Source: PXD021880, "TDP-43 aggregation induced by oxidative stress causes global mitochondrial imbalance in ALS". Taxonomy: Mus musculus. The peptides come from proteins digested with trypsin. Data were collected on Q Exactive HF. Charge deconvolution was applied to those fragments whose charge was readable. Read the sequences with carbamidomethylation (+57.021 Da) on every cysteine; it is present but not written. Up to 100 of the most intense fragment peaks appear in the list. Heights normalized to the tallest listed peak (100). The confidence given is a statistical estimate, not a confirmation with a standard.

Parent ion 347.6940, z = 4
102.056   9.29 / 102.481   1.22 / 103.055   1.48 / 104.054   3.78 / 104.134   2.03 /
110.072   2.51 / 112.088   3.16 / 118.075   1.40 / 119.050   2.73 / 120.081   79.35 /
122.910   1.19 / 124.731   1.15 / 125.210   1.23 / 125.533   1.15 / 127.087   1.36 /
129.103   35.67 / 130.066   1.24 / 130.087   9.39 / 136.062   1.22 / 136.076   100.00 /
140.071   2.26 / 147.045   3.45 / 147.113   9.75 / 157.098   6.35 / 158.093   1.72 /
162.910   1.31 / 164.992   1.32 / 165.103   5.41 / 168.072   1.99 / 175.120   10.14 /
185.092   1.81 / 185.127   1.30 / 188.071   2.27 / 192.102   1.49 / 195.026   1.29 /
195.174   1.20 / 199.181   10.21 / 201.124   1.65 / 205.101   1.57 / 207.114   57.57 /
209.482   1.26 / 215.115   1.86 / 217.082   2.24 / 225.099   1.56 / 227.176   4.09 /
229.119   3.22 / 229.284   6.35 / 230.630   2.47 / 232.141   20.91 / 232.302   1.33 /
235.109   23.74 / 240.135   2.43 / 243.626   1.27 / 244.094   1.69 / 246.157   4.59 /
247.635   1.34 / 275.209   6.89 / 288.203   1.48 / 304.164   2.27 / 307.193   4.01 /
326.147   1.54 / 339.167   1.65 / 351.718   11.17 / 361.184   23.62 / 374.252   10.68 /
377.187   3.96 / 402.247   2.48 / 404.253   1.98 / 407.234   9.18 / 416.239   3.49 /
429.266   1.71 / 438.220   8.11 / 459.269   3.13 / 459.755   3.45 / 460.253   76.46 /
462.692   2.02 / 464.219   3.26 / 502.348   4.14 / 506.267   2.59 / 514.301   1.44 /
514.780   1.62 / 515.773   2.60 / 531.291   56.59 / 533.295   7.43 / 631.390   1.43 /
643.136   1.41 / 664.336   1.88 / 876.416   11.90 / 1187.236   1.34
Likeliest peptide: ILDQSEAEKARK
P(correct): 90%
Protein match: Major vault protein (Mvp, Q9EQK5)
Residues: 693-704
Observed mass: 1386.747 Da
Peak identities: imm E = 102.056 | imm R-NH3 = 112.088 | y1-H2O = 129.103 | y1-NH3 = 130.087 | y1 = 147.113 | a2 = 199.181 | b2 = 227.176 | y5-H2O++ = 307.193 | y6++ = 351.718 | y3 = 374.252 | y7-H2O++ = 407.234 | y7++ = 416.239 | y8++ = 459.755 | y4 = 502.348 | y9-H2O++ = 514.780 | y5 = 631.390